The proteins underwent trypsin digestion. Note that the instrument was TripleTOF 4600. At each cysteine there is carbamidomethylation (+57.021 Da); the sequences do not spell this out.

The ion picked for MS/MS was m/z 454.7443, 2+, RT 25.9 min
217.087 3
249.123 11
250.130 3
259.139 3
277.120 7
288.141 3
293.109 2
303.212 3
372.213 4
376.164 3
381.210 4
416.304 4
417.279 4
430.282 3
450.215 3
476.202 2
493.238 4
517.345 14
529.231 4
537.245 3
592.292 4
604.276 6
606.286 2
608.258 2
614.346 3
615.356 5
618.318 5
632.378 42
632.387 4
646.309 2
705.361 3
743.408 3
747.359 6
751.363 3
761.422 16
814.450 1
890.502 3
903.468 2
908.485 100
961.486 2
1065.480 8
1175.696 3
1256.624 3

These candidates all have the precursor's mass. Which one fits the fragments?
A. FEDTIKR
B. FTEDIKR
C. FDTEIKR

The answer is A.

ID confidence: 0.99
What each peak is:
m/z 249.123: a2
m/z 277.120: b2
m/z 303.212: y2
m/z 372.213: y6-H2O++
m/z 381.210: y6++
m/z 416.304: y3
m/z 517.345: y4
m/z 606.286: b5
m/z 615.356: y5-NH3
m/z 632.378: y5
m/z 743.408: y6-H2O
m/z 761.422: y6
m/z 908.485: prec